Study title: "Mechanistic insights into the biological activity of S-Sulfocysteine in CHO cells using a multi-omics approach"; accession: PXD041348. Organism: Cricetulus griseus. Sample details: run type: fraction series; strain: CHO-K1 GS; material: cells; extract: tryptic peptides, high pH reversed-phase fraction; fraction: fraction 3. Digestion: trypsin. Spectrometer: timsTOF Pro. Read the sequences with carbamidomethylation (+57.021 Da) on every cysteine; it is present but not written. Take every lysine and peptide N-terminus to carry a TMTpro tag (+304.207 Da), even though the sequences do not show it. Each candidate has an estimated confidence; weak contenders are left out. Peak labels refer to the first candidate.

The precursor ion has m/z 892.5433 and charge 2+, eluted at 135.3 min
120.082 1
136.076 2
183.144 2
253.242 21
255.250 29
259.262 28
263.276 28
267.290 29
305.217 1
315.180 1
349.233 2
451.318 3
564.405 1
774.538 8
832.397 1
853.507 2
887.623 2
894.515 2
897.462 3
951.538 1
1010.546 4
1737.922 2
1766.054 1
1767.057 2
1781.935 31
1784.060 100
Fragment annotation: 136.076 (Imm-Y), 451.318 (y1), 564.405 (y2), 774.538 (y4), 887.623 (y5), 897.462 (b5), 1010.546 (b6)
Interpretation: NVSYEIPLLK (90%)
Elemental formula: C71[13C]14H140N14[15N]4O22
Monoisotopic mass: 1783.0741 Da
Precursor mass error: -1.1 ppm
Bond coverage: 4 of 9
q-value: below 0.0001
Order not shown by the fragments: N1-E5, P7-L8